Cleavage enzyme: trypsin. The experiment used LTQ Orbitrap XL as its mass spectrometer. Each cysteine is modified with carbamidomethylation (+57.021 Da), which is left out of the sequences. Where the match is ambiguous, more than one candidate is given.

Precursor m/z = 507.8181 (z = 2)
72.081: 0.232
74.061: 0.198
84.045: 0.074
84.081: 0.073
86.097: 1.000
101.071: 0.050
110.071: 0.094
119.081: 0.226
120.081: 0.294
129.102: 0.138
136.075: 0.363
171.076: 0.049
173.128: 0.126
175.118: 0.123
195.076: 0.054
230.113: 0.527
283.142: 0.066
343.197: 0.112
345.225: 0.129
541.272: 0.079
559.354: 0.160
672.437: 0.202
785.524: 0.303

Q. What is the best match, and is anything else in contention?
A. TQLLALLSR
Certainty: firm

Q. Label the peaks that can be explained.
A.
- 86.097: L/I immonium
- 230.113: b2
- 785.524: y7
- 672.437: y6
- 74.061: a1
- 559.354: y5
- 175.118: y1
- 343.197: b3
- 84.045: Q-NH3 immonium
- 101.071: Q immonium

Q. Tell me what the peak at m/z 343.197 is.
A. The m/z 343.197 peak is b3, meaning the first 3 residues (TQL), charge 1+.

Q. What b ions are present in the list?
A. b2 and b3.